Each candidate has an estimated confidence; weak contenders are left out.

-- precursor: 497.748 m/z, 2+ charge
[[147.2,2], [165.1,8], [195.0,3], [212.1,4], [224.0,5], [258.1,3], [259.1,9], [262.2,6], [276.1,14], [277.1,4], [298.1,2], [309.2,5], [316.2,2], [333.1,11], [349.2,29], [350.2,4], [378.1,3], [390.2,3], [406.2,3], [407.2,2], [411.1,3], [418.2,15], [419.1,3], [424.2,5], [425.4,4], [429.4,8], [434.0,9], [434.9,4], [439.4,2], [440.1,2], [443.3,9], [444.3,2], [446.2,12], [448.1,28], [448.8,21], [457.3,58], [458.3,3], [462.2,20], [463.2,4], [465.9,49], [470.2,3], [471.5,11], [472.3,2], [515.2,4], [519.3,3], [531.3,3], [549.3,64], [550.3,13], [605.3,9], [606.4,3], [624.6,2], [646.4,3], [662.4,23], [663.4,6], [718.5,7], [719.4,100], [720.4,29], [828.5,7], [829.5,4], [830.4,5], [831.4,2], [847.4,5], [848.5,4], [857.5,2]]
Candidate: M[+15.9949]QGISISDK
Conf.: 99%
Modifications: oxidation on M1
Elemental formula: C40H71N11O16S
Theoretical neutral mass: 993.4801 Da
Taxon: Mesomycoplasma hyopneumoniae
Precursor neutral mass: 993.481 Da
Order not fixed by the main ion series: none
Fragment ions:
m/z 147.2: y1
m/z 258.1: b2-H2O
m/z 259.1: b2-NH3
m/z 262.2: y2
m/z 276.1: b2
m/z 316.2: b3-NH3
m/z 333.1: b3
m/z 349.2: y3
m/z 350.2: y3 iso1
m/z 418.2: a4
m/z 424.2: y8++
m/z 446.2: b4
m/z 462.2: y4
m/z 463.2: y4 iso1
m/z 515.2: b5-H2O
m/z 531.3: y5-H2O
m/z 549.3: y5
m/z 550.3: y5 iso1
m/z 646.4: b6
m/z 662.4: y6
m/z 663.4: y6 iso1
m/z 719.4: y7
m/z 720.4: y7 iso1
m/z 847.4: y8

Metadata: Organisms in this study: Mesomycoplasma hyopneumoniae 232 and Mycoplasma feriruminatoris. Experimental condition: strain: 232; material: cells; medium: Hayflick medium without glucose with 0.5% sodium pyruvate; time: 48 h growth. Enzyme: trypsin. Fragmentation was carried out by CID, with LTQ Orbitrap Velos as the instrument. Fragment tolerance: 0.5 m/z.